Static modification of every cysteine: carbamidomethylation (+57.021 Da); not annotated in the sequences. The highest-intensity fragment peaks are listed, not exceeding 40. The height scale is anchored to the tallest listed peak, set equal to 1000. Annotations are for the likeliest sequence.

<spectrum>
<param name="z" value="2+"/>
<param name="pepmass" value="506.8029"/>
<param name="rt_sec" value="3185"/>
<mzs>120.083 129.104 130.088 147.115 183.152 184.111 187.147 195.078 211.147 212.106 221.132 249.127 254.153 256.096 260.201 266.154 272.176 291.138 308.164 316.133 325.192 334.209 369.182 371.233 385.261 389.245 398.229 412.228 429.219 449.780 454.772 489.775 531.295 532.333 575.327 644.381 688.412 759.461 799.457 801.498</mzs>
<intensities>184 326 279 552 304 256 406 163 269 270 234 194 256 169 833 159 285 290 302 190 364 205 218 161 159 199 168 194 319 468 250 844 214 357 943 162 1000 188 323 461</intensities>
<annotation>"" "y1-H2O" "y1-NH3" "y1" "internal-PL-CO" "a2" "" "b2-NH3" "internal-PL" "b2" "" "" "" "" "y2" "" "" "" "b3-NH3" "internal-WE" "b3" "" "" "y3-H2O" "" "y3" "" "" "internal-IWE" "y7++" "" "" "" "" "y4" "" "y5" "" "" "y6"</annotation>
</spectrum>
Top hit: NPLIWEIK
Match confidence: 99%
Could also be: none found
Theoretical neutral mass: 1011.5753 Da | Precursor error: +15.7 ppm | Measured neutral mass: 1011.591 Da | Residues the ladder does not order: none

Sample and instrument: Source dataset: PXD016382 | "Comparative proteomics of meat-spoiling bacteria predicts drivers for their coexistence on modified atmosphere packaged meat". Recorded for this sample: material: bacterial cells; medium: meat simulation medium; time: exponential growth phase. Digestion of the proteins employed trypsin. Acquired on Q Exactive HF-X with HCD.